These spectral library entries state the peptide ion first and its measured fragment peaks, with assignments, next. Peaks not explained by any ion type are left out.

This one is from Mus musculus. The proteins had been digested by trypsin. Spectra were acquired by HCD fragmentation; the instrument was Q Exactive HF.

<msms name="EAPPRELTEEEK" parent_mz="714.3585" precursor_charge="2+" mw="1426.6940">
<data>
<Peak productMz="102.055" RelativeIntensity="172" annotation="a1"/>
<Peak productMz="129.102" RelativeIntensity="300" annotation="y1-H2O"/>
<Peak productMz="130.087" RelativeIntensity="248" annotation="y1-NH3"/>
<Peak productMz="147.113" RelativeIntensity="467" annotation="y1"/>
<Peak productMz="173.092" RelativeIntensity="207" annotation="a2"/>
<Peak productMz="183.076" RelativeIntensity="75" annotation="b2-H2O"/>
<Peak productMz="201.087" RelativeIntensity="114" annotation="b2"/>
<Peak productMz="215.139" RelativeIntensity="37" annotation="internal-LT"/>
<Peak productMz="258.145" RelativeIntensity="267" annotation="y2-H2O"/>
<Peak productMz="276.156" RelativeIntensity="331" annotation="y2"/>
<Peak productMz="387.188" RelativeIntensity="105" annotation="y3-H2O"/>
<Peak productMz="405.198" RelativeIntensity="109" annotation="y3"/>
<Peak productMz="534.242" RelativeIntensity="60" annotation="y4"/>
<Peak productMz="605.307" RelativeIntensity="124" annotation="y10-H2O++"/>
<Peak productMz="605.806" RelativeIntensity="239" annotation="y10-NH3++"/>
<Peak productMz="614.315" RelativeIntensity="999" annotation="y10++"/>
<Peak productMz="649.834" RelativeIntensity="403" annotation="y11++"/>
<Peak productMz="705.352" RelativeIntensity="672" annotation="precursor-H2O++"/>
<Peak productMz="793.422" RelativeIntensity="34" annotation="b7"/>
<Peak productMz="894.462" RelativeIntensity="61" annotation="b8"/>
<Peak productMz="1005.492" RelativeIntensity="99" annotation="b9-H2O"/>
<Peak productMz="1023.508" RelativeIntensity="237" annotation="b9"/>
<Peak productMz="1124.553" RelativeIntensity="86" annotation="a10"/>
<Peak productMz="1130.564" RelativeIntensity="96" annotation="y9"/>
<Peak productMz="1134.541" RelativeIntensity="111" annotation="b10-H2O"/>
<Peak productMz="1152.554" RelativeIntensity="378" annotation="b10"/>
<Peak productMz="1227.616" RelativeIntensity="178" annotation="y10"/>
<Peak productMz="1253.599" RelativeIntensity="60" annotation="a11"/>
<Peak productMz="1281.601" RelativeIntensity="339" annotation="b11"/>
</data>
</msms>
Reliability: 0.99